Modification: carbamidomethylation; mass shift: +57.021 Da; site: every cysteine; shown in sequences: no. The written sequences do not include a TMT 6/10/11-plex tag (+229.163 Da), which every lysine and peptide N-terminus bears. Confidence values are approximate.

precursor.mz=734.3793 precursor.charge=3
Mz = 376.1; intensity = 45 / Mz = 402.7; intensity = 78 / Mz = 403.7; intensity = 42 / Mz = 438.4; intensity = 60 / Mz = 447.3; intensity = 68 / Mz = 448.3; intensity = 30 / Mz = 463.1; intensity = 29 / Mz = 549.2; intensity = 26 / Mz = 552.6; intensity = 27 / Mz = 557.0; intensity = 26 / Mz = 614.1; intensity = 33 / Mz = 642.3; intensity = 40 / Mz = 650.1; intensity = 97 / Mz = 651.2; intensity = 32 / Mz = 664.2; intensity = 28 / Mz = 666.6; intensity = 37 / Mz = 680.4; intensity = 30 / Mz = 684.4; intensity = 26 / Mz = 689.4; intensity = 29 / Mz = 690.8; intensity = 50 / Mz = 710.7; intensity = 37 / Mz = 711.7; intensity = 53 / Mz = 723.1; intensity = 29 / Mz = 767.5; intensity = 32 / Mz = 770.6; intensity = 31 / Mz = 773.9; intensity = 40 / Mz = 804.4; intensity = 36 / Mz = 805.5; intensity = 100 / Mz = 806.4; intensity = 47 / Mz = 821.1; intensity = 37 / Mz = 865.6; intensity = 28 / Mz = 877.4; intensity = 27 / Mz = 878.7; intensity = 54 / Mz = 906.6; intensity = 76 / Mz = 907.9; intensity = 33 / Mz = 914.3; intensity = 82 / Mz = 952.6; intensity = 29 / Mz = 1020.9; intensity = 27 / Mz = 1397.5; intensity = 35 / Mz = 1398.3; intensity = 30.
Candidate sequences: unidentified
Observed mass: 2200.116 Da

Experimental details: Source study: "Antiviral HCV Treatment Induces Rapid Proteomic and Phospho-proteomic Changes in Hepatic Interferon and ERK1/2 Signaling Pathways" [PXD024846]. The sample was taken from Homo sapiens. Conditions of this sample: material: liver biopsy; clinical group: chronic hepatitis C virus infection; treatment: before and after direct-acting antiviral therapy mixed in TMT plex. The peptides were measured on Orbitrap Fusion. Fragments were measured at unit resolution, so match them within 0.5 m/z.